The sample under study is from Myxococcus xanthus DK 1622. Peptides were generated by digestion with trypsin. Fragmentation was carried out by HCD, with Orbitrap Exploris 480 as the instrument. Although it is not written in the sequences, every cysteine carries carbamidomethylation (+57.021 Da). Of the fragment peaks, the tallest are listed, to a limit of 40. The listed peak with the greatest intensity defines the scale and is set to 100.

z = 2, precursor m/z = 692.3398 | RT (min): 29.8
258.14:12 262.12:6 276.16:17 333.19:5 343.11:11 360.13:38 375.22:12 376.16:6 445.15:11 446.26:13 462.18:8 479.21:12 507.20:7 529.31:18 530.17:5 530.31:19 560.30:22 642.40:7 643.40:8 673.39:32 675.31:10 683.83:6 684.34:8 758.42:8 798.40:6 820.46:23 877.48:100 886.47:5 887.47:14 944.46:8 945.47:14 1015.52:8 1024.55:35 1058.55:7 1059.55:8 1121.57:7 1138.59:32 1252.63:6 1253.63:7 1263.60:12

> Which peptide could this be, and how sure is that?
MNNFGFLNAVEK
Posterior probability: 0.99

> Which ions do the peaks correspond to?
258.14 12 y2-18
262.12 6 internal NF
276.16 17 y2
333.19 5 unassigned
343.11 11 b3-17
360.13 38 b3
375.22 12 y3
376.16 6 internal NNF
445.15 11 unassigned
446.26 13 y4
462.18 8 unassigned
479.21 12 a4
507.20 7 b4
529.31 18 unassigned
530.17 5 unassigned
530.31 19 unassigned
560.30 22 y5
642.40 7 unassigned
643.40 8 unassigned
673.39 32 y6
675.31 10 unassigned
683.83 6 prec-17(2+)
684.34 8 prec-17(2+) 13C
758.42 8 unassigned
798.40 6 unassigned
820.46 23 y7
877.48 100 y8
886.47 5 unassigned
887.47 14 unassigned
944.46 8 unassigned
945.47 14 unassigned
1015.52 8 unassigned
1024.55 35 y9
1058.55 7 unassigned
1059.55 8 unassigned
1121.57 7 y10-17
1138.59 32 y10
1252.63 6 y11
1253.63 7 y11 13C
1263.60 12 unassigned